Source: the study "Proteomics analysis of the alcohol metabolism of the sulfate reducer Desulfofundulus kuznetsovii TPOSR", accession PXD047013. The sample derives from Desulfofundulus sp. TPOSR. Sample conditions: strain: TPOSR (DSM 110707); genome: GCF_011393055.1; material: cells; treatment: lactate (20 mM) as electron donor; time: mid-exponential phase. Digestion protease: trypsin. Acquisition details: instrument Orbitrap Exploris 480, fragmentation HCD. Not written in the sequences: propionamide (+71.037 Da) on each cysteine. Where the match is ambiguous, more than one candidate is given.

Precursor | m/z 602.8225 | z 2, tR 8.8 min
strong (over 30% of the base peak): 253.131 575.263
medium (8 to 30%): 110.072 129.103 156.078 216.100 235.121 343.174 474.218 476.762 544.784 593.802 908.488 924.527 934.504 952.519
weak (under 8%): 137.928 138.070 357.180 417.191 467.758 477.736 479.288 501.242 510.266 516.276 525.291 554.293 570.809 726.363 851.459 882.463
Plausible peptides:
#1 GKHRPQFTPH	99%
Formula: C54H81N19O13; Bonds covered: 5 of 9; Specificity: one end was not made by the enzyme; Residues the ladder does not order: G1-K2, P5-T8
Fragment annotation: y1 156.08, y2 253.13, y6 726.36, y7 882.46, y8^2 510.27, b4 479.29, b8 952.52, b8^2 476.76, b9^2 525.29, y2-18 235.12, b8-18 934.50, b8-18^2 467.76, a8 924.53, imm(H) 110.07